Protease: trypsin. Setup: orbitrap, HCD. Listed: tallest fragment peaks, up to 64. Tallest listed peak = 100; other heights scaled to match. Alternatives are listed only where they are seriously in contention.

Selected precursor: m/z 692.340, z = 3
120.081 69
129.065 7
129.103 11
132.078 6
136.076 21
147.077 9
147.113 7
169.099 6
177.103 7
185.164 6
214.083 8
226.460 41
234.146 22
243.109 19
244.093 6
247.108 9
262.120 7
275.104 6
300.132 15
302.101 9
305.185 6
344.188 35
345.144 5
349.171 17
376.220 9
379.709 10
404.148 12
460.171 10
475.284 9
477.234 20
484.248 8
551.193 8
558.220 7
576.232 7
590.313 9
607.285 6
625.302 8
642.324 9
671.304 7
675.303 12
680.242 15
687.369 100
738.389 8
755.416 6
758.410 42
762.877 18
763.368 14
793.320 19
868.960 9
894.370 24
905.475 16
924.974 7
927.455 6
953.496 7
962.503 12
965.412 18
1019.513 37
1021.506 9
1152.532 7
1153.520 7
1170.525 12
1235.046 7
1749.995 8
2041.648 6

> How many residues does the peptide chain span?
The peptide has 22 residues.

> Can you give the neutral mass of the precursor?
2073.998 Da, which is the difference m/z − 1.00728 multiplied by 3.

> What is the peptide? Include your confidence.
  NQGLATGLGDEGGFAPDVAGTK, 0.99

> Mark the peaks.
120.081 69 imm(F)
129.065 7 AG internal
129.103 11 y(1)-H2O+
132.078 6 unassigned
136.076 21 unassigned
147.077 9 unassigned
147.113 7 y(1)+
169.099 6 AP internal
177.103 7 unassigned
185.164 6 unassigned
214.083 8 unassigned
226.460 41 unassigned
234.146 22 unassigned
243.109 19 b(2)+
244.093 6 EGG internal
247.108 9 unassigned
262.120 7 GGF internal
275.104 6 unassigned
300.132 15 b(3)+
302.101 9 GDE internal
305.185 6 y(3)+
344.188 35 y(7)++
345.144 5 unassigned
349.171 17 unassigned
376.220 9 y(4)+
379.709 10 y(8)++
404.148 12 unassigned
460.171 10 unassigned
475.284 9 y(5)+
477.234 20 unassigned
484.248 8 b(5)+
551.193 8 unassigned
558.220 7 unassigned
576.232 7 unassigned
590.313 9 y(6)+
607.285 6 unassigned
625.302 8 b(7)-NH3+
642.324 9 b(7)+
671.304 7 unassigned
675.303 12 unassigned
680.242 15 unassigned
687.369 100 y(7)+
738.389 8 b(8)-NH3+
755.416 6 b(8)+
758.410 42 y(8)+
762.877 18 unassigned
763.368 14 unassigned
793.320 19 unassigned
868.960 9 unassigned
894.370 24 unassigned
905.475 16 y(9)+
924.974 7 unassigned
927.455 6 b(10)+
953.496 7 unassigned
962.503 12 y(10)+
965.412 18 unassigned
1019.513 37 y(11)+
1021.506 9 unassigned
1152.532 7 b(13)-H2O+
1153.520 7 b(13)-NH3+
1170.525 12 b(13)+
1235.046 7 unassigned
1749.995 8 unassigned
2041.648 6 unassigned